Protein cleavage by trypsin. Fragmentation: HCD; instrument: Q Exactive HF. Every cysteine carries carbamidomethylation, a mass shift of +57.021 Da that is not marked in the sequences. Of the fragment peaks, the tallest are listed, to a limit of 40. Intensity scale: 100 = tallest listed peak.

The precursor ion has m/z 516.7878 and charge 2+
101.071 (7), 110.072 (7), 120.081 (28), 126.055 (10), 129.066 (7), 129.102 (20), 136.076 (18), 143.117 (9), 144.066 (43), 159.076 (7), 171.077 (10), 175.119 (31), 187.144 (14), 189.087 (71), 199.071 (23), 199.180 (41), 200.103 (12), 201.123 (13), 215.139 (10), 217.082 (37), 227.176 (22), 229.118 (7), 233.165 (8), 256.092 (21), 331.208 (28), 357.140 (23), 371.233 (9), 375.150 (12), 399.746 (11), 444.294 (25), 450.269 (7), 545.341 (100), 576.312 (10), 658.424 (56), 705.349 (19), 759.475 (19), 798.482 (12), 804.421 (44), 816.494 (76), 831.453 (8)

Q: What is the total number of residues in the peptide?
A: 10 residues in total.

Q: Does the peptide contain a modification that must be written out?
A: Negative.

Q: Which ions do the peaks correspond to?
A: 175.119 y1 +R, 331.208 y3 +GV, 444.294 y4 +L, 545.341 y5 +T, 658.424 y6 +I, 759.475 y7 +T, 816.494 y8 +G, 217.082 b2 +DT, 375.150 b4 +GT, 371.233 y7-H2O(2+), 798.482 y8-H2O, 399.746 y8-H2O(2+), 450.269 y9-H2O(2+), 199.071 b2-H2O, 256.092 b3-H2O, 357.140 b4-H2O, 189.087 a2, 159.076 TG internal, 187.144 TI-CO internal, 215.139 TI internal

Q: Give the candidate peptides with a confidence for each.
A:
* DTGTITLGVR [secure, 99%]

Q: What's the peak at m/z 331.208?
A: Assignment for m/z 331.208: y3, i.e. the last 3 residues (GVR), charge 1+.